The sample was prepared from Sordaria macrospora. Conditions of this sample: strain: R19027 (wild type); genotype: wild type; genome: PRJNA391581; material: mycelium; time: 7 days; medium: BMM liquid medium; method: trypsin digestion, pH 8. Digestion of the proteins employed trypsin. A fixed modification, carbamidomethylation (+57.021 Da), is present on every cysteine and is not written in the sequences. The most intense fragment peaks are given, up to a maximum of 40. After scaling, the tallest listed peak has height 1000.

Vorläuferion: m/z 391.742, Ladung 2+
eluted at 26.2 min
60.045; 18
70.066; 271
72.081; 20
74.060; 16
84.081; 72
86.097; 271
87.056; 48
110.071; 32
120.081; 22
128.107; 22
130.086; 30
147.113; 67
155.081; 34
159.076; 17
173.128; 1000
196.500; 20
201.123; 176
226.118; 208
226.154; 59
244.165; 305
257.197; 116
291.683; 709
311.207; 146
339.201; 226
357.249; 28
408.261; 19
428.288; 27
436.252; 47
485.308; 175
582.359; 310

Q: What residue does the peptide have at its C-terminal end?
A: K, that is, lysine.

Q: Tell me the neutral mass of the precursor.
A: Evaluating 2 × (m/z − 1.00728) gives 781.469 Da.

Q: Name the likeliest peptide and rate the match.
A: SLPGALPK, confident, 99%

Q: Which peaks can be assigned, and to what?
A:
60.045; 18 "a1"
70.066; 271 "immonium P"
72.081; 20 "?"
74.060; 16 "?"
84.081; 72 "immonium K-NH3"
86.097; 271 "immonium L/I"
87.056; 48 "?"
110.071; 32 "?"
120.081; 22 "?"
128.107; 22 "?"
130.086; 30 "y1-NH3"
147.113; 67 "y1"
155.081; 34 "internal-PG"
159.076; 17 "?"
173.128; 1000 "a2"
196.500; 20 "?"
201.123; 176 "b2"
226.118; 208 "internal-PGA"
226.154; 59 "y2-H2O"
244.165; 305 "y2"
257.197; 116 "?"
291.683; 709 "y6 2+"
311.207; 146 "?"
339.201; 226 "internal-LPGA"
357.249; 28 "y3"
408.261; 19 "?"
428.288; 27 "y4"
436.252; 47 "internal-PGALP"
485.308; 175 "y5"
582.359; 310 "y6"

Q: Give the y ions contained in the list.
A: y1, y2, y3, y4, y5 and y6.

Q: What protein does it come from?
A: GST N-terminal domain-containing protein (SMACR_04035, A0A8S8ZZK8), residues 217 to 224.

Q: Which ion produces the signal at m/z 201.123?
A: That's b2 at m/z 201.123, in other words the first 2 residues (SL), charge 1+.

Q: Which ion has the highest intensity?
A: That's a2 at m/z 173.128, in other words the first 2 residues (SL), charge 1+, minus CO.